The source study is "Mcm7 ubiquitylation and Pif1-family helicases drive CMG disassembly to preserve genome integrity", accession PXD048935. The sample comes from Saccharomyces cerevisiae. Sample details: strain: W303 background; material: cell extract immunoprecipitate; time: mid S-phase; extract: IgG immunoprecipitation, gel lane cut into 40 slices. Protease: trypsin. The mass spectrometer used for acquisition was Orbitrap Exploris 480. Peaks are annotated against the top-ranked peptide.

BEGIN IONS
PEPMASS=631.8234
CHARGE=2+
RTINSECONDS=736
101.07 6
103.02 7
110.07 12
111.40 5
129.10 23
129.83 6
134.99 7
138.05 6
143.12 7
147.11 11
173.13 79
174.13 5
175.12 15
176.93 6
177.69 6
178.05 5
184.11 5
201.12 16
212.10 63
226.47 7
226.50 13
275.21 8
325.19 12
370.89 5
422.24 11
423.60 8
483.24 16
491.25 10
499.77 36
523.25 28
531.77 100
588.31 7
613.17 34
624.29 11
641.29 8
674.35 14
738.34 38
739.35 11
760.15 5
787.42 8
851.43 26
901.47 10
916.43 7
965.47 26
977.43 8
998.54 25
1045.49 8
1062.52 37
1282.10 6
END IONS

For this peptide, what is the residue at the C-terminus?
Residue: lysine (K).

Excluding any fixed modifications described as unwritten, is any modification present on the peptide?
Yes, specifically oxidation on M9.

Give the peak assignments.
531.77 y9++ | 173.13 a2 | 212.10 internal PN | 738.34 y6 | 1062.52 y9 | 499.77 y9-CH4SO++ | 523.25 y9-NH3++ | 965.47 y8 | 851.43 y7 | 129.10 y1-H2O | 483.24 y8++ | 201.12 b2 | 674.35 y6-CH4SO | 325.19 internal LPN | 422.24 y3 | 147.11 y1 | 901.47 y8-CH4SO | 275.21 y2 | 641.29 internal PNINSD | 588.31 y10++ | 184.11 internal PN-CO | 174.13 a2 M+1

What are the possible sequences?
SLPNINSDM(+15.99)KK (prob. 0.99)

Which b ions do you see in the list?
b2.

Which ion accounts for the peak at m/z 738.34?
At m/z 738.34: y6, corresponding to the last 6 residues (NSDMKK), charge 1+.